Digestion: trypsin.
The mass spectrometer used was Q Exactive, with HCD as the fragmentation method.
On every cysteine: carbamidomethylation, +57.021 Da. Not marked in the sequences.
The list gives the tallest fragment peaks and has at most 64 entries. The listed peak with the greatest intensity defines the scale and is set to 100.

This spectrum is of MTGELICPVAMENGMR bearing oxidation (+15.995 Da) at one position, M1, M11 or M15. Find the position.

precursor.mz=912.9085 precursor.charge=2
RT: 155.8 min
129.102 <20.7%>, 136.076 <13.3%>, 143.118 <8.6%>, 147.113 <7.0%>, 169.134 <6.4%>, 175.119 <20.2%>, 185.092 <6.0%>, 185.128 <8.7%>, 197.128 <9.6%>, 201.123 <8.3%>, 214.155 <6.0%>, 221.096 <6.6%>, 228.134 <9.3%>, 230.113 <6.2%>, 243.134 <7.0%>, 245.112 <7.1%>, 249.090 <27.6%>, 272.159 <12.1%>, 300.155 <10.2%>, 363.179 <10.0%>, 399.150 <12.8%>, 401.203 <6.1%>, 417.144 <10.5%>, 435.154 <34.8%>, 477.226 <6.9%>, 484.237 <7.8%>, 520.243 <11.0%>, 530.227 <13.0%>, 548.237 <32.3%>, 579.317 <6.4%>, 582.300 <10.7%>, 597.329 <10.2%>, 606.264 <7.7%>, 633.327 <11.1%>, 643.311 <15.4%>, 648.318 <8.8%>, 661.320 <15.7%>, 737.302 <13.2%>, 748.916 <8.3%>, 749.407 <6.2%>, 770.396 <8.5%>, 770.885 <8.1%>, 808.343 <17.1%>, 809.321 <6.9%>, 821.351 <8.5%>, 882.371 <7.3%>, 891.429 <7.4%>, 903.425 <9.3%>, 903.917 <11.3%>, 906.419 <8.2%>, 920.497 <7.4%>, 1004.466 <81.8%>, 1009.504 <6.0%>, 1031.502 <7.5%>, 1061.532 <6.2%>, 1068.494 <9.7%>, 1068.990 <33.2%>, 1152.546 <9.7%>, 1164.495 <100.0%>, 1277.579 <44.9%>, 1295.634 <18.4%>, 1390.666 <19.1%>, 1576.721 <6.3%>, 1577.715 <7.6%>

Site = M1; peptide = M(+15.99)TGELICPVAMENGMR. Localization to M1 is in line with y(9) at 1004.466, y(10) at 1164.495 and y(11) at 1277.579; localization to M11 is not. Ion(s) y(9) at 1004.466, y(10) at 1164.495 and y(11) at 1277.579: match for M1, no match for M15.

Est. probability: 99%
Assigned peaks:
169.134  internal-PV-CO
175.119  y(1)
185.092  b(2)-CH4SO
197.128  internal-PV
221.096  a(2)
243.134  internal-EL
249.090  b(2)
300.155  internal-GEL
363.179  y(3)
401.203  internal-TGEL
417.144  b(4)-H2O
435.154  b(4)
477.226  y(4)
484.237  b(5)-CH4SO
520.243  a(5)
530.227  b(5)-H2O
548.237  b(5)
606.264  y(5)
633.327  a(6)
643.311  b(6)-H2O
661.320  b(6)
737.302  y(6)
808.343  y(7)
821.351  b(7)
1004.466  y(9)
1164.495  y(10)
1277.579  y(11)
1390.666  y(12)
1576.721  y(14)
1577.715  y(14) M+1